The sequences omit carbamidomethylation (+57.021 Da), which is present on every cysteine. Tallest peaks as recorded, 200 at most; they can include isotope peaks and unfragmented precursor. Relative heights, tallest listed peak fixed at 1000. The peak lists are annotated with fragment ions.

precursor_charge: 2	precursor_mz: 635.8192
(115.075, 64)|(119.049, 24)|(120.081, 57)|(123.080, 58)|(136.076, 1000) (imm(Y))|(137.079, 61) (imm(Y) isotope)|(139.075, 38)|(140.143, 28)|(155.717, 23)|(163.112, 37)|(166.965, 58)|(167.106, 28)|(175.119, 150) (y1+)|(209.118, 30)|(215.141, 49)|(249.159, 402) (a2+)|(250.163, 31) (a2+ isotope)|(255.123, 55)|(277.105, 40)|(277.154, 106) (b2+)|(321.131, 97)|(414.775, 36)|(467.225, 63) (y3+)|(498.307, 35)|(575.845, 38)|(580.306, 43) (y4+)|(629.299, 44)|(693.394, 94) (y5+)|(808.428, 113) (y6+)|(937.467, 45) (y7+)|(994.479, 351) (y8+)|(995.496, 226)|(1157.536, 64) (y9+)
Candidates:
  LYGEDIIYER, 0.99
Modifications: none
Formula: C58H87N13O19
Calculated monoisotopic mass: 1269.6241 Da
Precursor error: -0.2 ppm
Residues whose order the peaks leave open: Y8-E9

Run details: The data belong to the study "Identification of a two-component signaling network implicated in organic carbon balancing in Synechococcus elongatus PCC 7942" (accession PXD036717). Source organism: Synechococcus elongatus PCC 7942 = FACHB-805. The sample: strain: PCC 7942; material: cells; genotype: sucrose export strain (CscB-SPS); extract: streptavidin-enriched biotinylated proteins; comparison: ManS-APEX2 bait versus parent strain without fusion. The sample was digested using trypsin. These spectra were measured on Q Exactive. Peaks come from MaxQuant's processed lists, in which most multiply charged fragments are given as 1+.